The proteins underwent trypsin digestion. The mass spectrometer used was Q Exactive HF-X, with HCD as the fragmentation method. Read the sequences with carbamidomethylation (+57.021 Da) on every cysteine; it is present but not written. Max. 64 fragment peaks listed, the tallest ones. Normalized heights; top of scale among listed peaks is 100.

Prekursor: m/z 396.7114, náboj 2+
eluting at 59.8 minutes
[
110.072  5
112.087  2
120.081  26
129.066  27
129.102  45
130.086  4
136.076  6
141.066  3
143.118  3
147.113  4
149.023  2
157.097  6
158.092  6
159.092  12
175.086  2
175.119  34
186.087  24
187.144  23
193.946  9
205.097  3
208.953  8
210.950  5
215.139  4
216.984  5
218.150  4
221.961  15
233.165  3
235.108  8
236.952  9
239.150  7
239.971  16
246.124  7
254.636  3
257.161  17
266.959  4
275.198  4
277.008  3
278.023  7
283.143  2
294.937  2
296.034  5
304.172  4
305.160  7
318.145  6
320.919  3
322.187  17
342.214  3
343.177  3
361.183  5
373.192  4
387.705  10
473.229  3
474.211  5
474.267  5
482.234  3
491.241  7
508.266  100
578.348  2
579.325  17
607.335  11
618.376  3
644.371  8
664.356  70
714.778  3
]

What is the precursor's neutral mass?
Neutral mass: 791.408 Da; formula: (m/z − 1.00728) × 2.

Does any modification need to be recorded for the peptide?
No modifications to list.

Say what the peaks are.
175.119 = y1; 322.187 = y2; 508.266 = y3; 607.335 = y4; 304.172 = y4^2; 664.356 = y5; 129.066 = b2; 186.087 = b3; 305.160 = y2-17; 491.241 = y3-17; 158.092 = a3; 387.705 = parent-18^2; 129.102 = int GV-28; 157.097 = int GV; 343.177 = int GVW; 112.087 = immonium R-17; 120.081 = immonium F; 159.092 = immonium W

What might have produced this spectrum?
- GAGVWFR 0.98

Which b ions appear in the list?
b2 and b3.

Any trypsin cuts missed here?
None present.

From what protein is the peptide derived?
WD40 repeat-containing protein (A0A0F7SGN0), residues 156 to 162.

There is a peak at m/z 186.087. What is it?
It is b3 at m/z 186.087: the first 3 residues (GAG), charge 1+.